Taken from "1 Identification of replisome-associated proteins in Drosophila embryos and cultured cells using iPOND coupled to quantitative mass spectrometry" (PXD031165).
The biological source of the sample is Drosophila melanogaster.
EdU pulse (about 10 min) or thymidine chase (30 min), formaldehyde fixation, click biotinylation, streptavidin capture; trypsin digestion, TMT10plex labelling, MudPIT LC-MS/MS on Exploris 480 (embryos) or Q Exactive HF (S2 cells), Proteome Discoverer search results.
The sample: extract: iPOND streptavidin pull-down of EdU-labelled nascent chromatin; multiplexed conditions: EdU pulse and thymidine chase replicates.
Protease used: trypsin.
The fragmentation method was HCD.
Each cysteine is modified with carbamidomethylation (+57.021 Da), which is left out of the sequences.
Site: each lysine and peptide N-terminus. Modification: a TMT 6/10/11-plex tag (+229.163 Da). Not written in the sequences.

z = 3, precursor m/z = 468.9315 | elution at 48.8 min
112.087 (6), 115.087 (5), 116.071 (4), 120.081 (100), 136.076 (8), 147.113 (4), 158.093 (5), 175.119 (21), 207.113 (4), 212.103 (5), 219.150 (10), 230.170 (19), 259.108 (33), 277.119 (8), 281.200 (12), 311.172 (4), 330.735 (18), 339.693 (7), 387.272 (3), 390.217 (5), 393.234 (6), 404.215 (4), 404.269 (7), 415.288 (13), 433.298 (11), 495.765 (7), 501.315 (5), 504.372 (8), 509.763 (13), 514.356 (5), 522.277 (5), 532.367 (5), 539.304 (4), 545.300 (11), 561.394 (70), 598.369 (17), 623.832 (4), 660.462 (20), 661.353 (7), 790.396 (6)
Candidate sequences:
  YEREPNVLR | almost certain
PTMs: only the fixed ones
Precursor mass error: +0.2 ppm
Source protein: Ribonuclease Z, mitochondrial (RNaseZ, Q8MKW7)
Protein positions: 40-48
Species: Drosophila melanogaster
Ion assignments: y1 = 175.119, cleaved tag = 230.170, y5 = 598.369, b6++ = 509.763, imm. Y = 136.076, b3-NH3 = 661.353, b3++ = 339.693, b4-NH3 = 790.396, imm. R-NH3 = 112.087, b1 = 393.234, y1-NH3 = 158.093, b2 = 522.277, y4 = 501.315, internal-PNV = 311.172, b4++ = 404.215, y3 = 387.272